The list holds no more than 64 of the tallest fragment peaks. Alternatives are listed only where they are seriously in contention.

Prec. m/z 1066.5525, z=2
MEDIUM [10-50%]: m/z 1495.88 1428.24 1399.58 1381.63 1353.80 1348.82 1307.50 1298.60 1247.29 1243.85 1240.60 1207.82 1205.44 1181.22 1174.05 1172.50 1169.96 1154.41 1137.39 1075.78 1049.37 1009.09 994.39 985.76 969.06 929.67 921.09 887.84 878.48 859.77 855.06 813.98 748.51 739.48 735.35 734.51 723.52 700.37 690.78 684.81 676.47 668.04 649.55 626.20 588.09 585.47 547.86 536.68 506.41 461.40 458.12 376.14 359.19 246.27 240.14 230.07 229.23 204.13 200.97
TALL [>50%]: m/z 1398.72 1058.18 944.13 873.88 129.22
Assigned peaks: a(1) or y(1)-H2O 129.22; b(13) 1398.72; b(17)++ 944.13; b(13) isotope 1399.58; b(10)++ 585.47; y(6) 734.51; b(15)++ 813.98; y(3) 359.19; b(14)++ 748.51; y(4) 506.41; y(2) 246.27; b(14) 1495.88; b(12)++ 649.55; b(11) 1240.60; b(13)-NH3 1381.63
Peptide: RGHVFEESQVAGTPMFIVK [firm]
Modifications: none; Chemical formula: C96H150N26O27S; Cleavages seen: 8 of 18; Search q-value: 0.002; Precursor neutral mass: 2131.090 Da; Stretches of unproven order: R1-V10, V18-K19

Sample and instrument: The sample was obtained from Xenopus laevis. Experimental condition: material: egg extract; extract: biotinylated H3.3 N-terminal tail peptide pull-down, streptavidin beads. Proteins were proteolysed with trypsin. The instrument was Orbitrap Fusion, and the fragmentation method was HCD. Low-resolution MS/MS; allow 0.5 m/z on fragment masses.